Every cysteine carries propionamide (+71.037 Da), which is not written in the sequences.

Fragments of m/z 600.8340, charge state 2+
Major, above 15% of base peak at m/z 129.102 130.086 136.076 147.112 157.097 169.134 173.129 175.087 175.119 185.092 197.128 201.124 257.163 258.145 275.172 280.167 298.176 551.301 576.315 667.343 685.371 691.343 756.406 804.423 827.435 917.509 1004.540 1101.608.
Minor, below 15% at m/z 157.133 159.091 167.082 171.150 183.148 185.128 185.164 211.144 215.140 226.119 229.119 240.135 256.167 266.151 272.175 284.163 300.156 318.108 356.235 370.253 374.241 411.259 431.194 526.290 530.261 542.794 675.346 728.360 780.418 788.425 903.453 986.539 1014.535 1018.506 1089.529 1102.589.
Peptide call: VPSILDW(ox)VQK
Confidence: probable
Other possibilities: none
Molecular formula: C56H89N13O16
Precursor mass error: -1.3 ppm
Share of listed intensity explained: 74%
Backbone bonds with an ion: 9 of 9
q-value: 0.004
Measured neutral mass: 1199.653 Da
Stretches of unproven order: none
Matched peaks:
129.102: y_1-H2O
130.086: y_1-NH3
147.112: y_1
157.097: internal PS-CO
159.091: imm W
167.082: internal PS-H2O
169.134: a_2
173.129: internal SI-CO
185.092: internal PS
197.128: b_2
201.124: internal SI
229.119: internal LD
256.167: a_3
257.163: y_2-H2O
258.145: y_2-NH3
266.151: b_3-H2O
275.172: y_2
280.167: internal PSI-H2O
284.163: b_3
298.176: internal PSI
318.108: internal DW(ox)
374.241: y_3
411.259: internal PSIL
431.194: internal LDW(ox)
526.290: internal PSILD
530.261: internal LDW(ox)V
542.794: y_9-NH3++
551.301: y_9++
576.315: y_4
691.343: y_5
728.360: internal PSILDW(ox)
804.423: y_6
827.435: b_7
917.509: y_7
986.539: y_8-H2O
1004.540: y_8
1101.608: y_9

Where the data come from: Enzymatic digestion was performed using trypsin. The spectra come from Orbitrap Exploris 240, and fragmentation was by HCD.